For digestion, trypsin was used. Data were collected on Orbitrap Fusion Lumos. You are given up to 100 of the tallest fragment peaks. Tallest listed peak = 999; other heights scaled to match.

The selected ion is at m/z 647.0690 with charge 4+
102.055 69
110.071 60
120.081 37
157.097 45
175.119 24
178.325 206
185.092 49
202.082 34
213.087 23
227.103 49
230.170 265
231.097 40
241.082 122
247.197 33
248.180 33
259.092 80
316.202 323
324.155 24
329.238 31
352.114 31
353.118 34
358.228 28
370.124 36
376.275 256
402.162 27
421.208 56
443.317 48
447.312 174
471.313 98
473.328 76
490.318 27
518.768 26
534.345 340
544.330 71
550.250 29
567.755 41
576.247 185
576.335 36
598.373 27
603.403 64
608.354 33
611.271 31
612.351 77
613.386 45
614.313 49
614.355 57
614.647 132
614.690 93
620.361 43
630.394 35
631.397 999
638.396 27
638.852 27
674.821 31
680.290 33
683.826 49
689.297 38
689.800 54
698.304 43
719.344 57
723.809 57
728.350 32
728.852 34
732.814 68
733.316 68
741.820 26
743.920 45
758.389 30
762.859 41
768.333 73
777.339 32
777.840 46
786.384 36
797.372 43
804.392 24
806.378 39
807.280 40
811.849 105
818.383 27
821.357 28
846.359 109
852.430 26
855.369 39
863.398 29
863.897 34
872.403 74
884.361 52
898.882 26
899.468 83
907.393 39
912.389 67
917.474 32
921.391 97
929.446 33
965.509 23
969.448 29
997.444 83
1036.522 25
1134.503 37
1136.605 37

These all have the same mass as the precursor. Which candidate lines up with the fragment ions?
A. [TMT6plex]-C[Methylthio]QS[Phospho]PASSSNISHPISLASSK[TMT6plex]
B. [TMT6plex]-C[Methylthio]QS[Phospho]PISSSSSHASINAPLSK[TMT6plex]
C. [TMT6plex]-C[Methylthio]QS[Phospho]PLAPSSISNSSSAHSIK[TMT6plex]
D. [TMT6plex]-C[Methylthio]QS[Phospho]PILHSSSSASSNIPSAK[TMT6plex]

[TMT6plex]-C[Methylthio]QS[Phospho]PILHSSSSASSNIPSAK[TMT6plex], option D. A count of matched b and y ions gives 1 for A, 3 for B, 2 for C and 14 for D.

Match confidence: confident, 99%
Peak annotations:
  110.071 immonium H
  157.097 int. PS-CO
  185.092 int. PS
  202.082 int. SN
  230.170 cleaved tag
  316.202 y(4) 2+
  376.275 y(1)
  447.312 y(2)
  518.768 b(7)-H3PO4 2+
  534.345 y(3)
  567.755 b(7) 2+
  576.247 b(3)-H3PO4
  611.271 b(8) 2+
  613.386 y(4)-H2O
  631.397 y(4)
  689.297 b(10)-H2O 2+
  689.800 b(10)-H2O 2+ M+1
  698.304 b(10) 2+
  728.350 b(12)-H3PO4 2+
  728.852 b(12)-H3PO4 2+ M+1
  732.814 b(11)-H2O 2+
  733.316 b(11)-H2O 2+ M+1
  741.820 b(11) 2+
  768.333 b(12)-H2O 2+
  777.339 b(12) 2+
  777.840 b(12) 2+ M+1
  786.384 b(5)-H3PO4
  811.849 b(13)-H2O 2+
  855.369 b(14)-H2O 2+
  872.403 b(15)-H3PO4 2+
  884.361 b(5)
  899.468 b(6)-H3PO4
  912.389 b(15)-H2O 2+
  921.391 b(15) 2+
  969.448 a(6)
  997.444 b(6)
  1036.522 b(7)-H3PO4
  1134.503 b(7)